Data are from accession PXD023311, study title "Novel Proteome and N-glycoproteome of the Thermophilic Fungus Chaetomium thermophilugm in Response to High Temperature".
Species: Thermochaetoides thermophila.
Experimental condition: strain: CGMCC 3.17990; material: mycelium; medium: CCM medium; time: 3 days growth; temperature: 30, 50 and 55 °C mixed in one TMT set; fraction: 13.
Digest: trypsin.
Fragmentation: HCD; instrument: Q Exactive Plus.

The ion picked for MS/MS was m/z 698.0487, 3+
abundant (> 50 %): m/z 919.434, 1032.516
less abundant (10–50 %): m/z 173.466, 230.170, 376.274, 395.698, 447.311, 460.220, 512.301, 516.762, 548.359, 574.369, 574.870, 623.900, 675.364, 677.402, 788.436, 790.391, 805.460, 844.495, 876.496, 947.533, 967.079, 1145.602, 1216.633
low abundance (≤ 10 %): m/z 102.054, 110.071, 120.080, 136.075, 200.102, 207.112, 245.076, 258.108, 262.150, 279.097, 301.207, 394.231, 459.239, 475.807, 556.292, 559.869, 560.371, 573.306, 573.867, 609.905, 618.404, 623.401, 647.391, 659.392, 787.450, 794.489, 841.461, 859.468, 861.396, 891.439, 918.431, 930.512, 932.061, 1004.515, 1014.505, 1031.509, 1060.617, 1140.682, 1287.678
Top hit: (+229.16)-APNYDELLAAQETAK(+229.16)
Probability correct: 99%
Modified residues: a TMT 6/10/11-plex tag on the N-terminus and a TMT 6/10/11-plex tag on K15; Mass error: -0.5 ppm; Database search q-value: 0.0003; Protein match: Probable endonuclease LCL3 (CTHT_0013430, G0S1F7); Species: Chaetomium thermophilum; Neutral mass: 2091.124 Da; Order not shown by the fragments: P2-N3
Labelled peaks: 919.43 -> b6, 1032.52 -> b7, 548.36 -> y3, 376.27 -> y1, 677.40 -> y4, 447.31 -> y2, 790.39 -> b5, 876.50 -> y6, 230.17 -> whole tag, 805.46 -> y5, 947.53 -> y7, 1145.60 -> b8, 512.30 -> b3, 675.36 -> b4, 1216.63 -> b9, 788.44 -> y5-NH3, 301.21 -> b1, 1287.68 -> b10, 245.08 -> int(DE), 659.39 -> y4-H2O, 136.08 -> immonium Y, 200.10 -> int(AQ), 394.23 -> y5-H2O++, 891.44 -> a6, 258.11 -> int(QE), 787.45 -> y5-H2O, 1014.51 -> b7-H2O, 930.51 -> y7-NH3, 859.47 -> y6-NH3, 279.10 -> int(YD), 1060.62 -> y8, 102.05 -> immonium E